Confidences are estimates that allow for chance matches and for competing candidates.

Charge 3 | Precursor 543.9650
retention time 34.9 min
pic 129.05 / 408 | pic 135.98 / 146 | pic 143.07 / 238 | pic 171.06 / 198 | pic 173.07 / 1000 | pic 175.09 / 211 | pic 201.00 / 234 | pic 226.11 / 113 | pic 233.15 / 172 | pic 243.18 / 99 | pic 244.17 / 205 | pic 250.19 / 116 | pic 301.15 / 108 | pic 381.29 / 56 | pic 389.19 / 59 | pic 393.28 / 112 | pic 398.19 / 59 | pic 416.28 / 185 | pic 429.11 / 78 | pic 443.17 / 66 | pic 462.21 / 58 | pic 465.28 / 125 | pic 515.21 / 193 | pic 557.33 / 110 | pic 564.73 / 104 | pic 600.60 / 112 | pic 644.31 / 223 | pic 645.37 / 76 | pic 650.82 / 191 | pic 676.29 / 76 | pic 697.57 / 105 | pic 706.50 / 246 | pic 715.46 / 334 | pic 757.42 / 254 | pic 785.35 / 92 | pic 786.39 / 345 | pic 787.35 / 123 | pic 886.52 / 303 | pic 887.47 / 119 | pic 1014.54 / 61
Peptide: SLETANKELEVQIR [very high, 99%]
Elemental formula: C69H120N20O25; Monoisotopic mass: 1628.8733 Da; Matched intensity: 55%; Observed mass: 1628.873 Da; Residues the ladder does not order: S1-L2, Q12-I13
Explained peaks: a_2 = 173.07, y_1 = 175.09, b_2 = 201.00, y_3-H2O = 398.19, y_3 = 416.28, y_4 = 515.21, y_9²⁺ = 564.73, y_10²⁺ = 600.60, y_5 = 644.31, y_5+i = 645.37, y_11²⁺ = 650.82, y_12-H2O²⁺ = 706.50, y_12²⁺ = 715.46, y_6 = 757.42, y_7 = 886.52, y_7+i = 887.47, y_8 = 1014.54

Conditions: Species of origin: Xenopus laevis. Sample details: material: egg extract; extract: biotinylated H3.3 N-terminal tail peptide pull-down, streptavidin beads. The peptides come from proteins digested with trypsin. Note that the data were acquired on Orbitrap Fusion with HCD fragmentation. Fragments were measured at unit resolution, so match them within 0.5 m/z.